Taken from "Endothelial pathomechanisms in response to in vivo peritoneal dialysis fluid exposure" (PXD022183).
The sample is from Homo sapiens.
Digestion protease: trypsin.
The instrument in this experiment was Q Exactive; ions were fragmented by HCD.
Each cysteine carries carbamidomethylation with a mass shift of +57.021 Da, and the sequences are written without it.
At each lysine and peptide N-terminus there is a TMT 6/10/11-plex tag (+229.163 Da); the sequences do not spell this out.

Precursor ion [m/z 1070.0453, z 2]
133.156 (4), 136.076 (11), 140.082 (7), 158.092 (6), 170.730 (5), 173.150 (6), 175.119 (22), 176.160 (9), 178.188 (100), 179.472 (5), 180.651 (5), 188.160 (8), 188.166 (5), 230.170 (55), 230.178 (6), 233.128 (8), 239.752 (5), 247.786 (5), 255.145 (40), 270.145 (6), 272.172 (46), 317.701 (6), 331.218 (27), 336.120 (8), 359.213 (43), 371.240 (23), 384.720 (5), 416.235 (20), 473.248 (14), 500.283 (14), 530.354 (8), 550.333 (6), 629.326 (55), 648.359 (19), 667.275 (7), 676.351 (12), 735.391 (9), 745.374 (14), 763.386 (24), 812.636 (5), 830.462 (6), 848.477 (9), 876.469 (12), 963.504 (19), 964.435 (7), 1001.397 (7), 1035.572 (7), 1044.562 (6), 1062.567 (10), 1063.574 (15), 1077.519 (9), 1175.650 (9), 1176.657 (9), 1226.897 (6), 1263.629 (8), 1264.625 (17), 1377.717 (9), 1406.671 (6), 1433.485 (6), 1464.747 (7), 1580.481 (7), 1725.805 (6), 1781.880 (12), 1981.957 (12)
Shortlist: {"EGPYSISVLYGDEEVPR": "99%"}
Theoretical neutral mass: 2138.0735 Da
Bonds covered: 13 of 16
Organism: Homo sapiens
Residues whose order the peaks leave open: P3-Y4, Y10-D12
Ions assigned: y1 at 175.12 | y2 at 272.17 | y3 at 371.24 | y4 at 500.28 | y5 at 629.33 | y8 at 964.44 | y9 at 1077.52 | y11 at 1263.63 | b1 at 359.21 | b2 at 416.24 | b4 at 676.35 | b5 at 763.39 | b6 at 876.47 | b7 at 963.50 | b8 at 1062.57 | b9 at 1175.65 | y1-NH3 at 158.09 | y2-NH3 at 255.15 | b5-H2O at 745.37 | b8-H2O at 1044.56 | b11-H2O at 1377.72 | a1 at 331.22 | a4 at 648.36 | a5 at 735.39 | a6 at 848.48 | YGD internal at 336.12 | immonium Y at 136.08 | intact tag at 230.17 | b9 isotope at 1176.66